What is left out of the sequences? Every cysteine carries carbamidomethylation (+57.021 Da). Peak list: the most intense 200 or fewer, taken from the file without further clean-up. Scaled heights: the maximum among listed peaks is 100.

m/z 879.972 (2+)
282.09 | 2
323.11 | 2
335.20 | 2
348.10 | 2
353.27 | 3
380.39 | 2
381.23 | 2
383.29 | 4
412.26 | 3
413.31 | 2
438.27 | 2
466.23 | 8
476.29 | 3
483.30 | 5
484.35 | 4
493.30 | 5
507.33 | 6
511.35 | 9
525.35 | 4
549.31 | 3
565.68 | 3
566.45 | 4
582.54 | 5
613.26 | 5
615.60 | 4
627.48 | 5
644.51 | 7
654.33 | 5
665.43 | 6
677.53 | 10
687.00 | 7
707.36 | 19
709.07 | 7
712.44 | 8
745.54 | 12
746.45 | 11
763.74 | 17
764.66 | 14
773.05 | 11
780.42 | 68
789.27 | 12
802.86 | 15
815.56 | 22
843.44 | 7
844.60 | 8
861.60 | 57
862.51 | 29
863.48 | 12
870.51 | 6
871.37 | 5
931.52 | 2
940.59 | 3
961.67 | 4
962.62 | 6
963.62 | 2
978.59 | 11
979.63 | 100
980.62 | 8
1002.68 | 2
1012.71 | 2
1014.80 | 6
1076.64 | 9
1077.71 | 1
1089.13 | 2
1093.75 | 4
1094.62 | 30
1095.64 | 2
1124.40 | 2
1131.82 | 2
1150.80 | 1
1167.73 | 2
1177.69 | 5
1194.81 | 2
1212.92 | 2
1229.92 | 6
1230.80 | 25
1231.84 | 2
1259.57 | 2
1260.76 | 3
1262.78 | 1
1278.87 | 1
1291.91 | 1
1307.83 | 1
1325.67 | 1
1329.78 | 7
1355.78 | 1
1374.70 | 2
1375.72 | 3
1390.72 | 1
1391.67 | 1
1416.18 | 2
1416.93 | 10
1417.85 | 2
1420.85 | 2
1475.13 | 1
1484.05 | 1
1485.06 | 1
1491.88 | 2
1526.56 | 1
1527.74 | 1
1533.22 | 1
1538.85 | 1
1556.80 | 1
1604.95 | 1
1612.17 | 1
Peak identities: y5+ 582.54; y6+ +Y 745.54; y8+ +PH 979.63; y9+ +D 1094.62; y10+ +K[Label:13C(6)15N(2)] 1230.80; y11+ +V 1329.78; y12+ +S 1416.93; y12++ 709.07; y13++ +Q 773.05; b7+ 780.42; b9+ +PH 1014.80; b10+ +Y 1177.69; b12+ +NE 1420.85; b13+ +A 1491.88; b14+ +L 1604.95; y8-H2O+ 961.67; y8-NH3+ 962.62; y9-H2O+ 1076.64; b4-H2O+ 412.26; b5-H2O+ 511.35; y8-NH3+ iso1 963.62; y8+ iso1 980.62; y9+ iso1 1095.64; y10+ iso1 1231.84; y12+ iso1 1417.85
Interpretation: TIQSVK[Label:13C(6)15N(2)]DPHYNEALK[Label:13C(6)15N(2)]
Confidence: very strong
Lower-ranked matches: none
Modifications: a heavy SILAC label on K6 and a heavy SILAC label on K15
Calculated monoisotopic mass: 1757.9283 Da
Cleavages seen: 11 of 14
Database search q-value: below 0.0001
Stretches of unproven order: T1-I2, P8-H9, N11-E12

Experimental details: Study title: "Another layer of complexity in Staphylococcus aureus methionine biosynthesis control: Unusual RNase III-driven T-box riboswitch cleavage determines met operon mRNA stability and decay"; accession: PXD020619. Sampled organism(s): Staphylococcus aureus subsp. aureus str. Newman. Conditions of this sample: strain: Newman; material: cells; medium: chemically defined medium without methionine; treatment: methionine addition after methionine deprivation; dose: 10 mM methionine. Digested with trypsin. Fragment tolerance: 0.5 m/z.